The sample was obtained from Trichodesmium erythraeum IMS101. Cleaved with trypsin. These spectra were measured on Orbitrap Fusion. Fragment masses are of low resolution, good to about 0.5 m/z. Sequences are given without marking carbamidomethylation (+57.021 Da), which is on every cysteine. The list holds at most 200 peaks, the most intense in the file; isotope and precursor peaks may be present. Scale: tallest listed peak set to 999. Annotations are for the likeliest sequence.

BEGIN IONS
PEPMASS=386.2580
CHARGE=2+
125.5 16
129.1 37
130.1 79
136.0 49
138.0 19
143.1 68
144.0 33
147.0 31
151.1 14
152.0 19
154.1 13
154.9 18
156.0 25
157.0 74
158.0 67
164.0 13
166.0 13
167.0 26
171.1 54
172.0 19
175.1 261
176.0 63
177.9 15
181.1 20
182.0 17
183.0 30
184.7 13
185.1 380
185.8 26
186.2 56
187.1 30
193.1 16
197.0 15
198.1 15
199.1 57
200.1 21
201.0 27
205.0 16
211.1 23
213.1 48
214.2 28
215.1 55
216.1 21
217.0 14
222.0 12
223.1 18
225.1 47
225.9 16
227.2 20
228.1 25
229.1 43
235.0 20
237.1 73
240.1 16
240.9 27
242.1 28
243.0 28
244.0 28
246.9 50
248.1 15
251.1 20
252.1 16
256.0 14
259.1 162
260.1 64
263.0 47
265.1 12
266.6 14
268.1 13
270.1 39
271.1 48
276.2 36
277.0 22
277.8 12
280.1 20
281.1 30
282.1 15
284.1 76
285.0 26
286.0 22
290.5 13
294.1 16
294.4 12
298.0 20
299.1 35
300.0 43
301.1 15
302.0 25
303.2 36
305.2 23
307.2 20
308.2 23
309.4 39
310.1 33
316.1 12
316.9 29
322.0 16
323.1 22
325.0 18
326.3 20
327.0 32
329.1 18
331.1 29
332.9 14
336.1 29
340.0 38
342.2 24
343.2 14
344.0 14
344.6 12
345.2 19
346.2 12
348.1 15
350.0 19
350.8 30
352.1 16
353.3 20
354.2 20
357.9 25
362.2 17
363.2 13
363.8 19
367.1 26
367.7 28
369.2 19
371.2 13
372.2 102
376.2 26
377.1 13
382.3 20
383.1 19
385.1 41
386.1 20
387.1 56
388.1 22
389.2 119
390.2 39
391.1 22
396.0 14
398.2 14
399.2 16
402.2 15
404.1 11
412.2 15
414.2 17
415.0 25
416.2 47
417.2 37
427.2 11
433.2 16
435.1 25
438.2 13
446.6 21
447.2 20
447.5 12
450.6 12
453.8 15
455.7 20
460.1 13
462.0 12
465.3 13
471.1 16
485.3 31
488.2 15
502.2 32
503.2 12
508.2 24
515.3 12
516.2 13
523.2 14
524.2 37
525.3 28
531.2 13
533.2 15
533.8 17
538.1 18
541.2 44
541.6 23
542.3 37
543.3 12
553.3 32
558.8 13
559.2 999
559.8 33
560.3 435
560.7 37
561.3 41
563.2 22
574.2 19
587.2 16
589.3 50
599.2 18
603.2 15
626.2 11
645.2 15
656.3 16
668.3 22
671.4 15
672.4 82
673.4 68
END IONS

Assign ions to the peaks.
y1 = 175.1; a2 = 185.1; b2 = 213.1; y2-17 = 259.1; b3 = 270.1; y2 = 276.2; y3-17 = 372.2; y3 = 389.2; y3 iso1 = 390.2; y5 = 559.2; y6 = 672.4

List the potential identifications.
VIGILTR (confident, 99%)

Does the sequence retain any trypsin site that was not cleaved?
No missed sites.

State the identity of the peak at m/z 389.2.
The ion y3 gives the peak at m/z 389.2; it corresponds to the last 3 residues (LTR), charge 1+.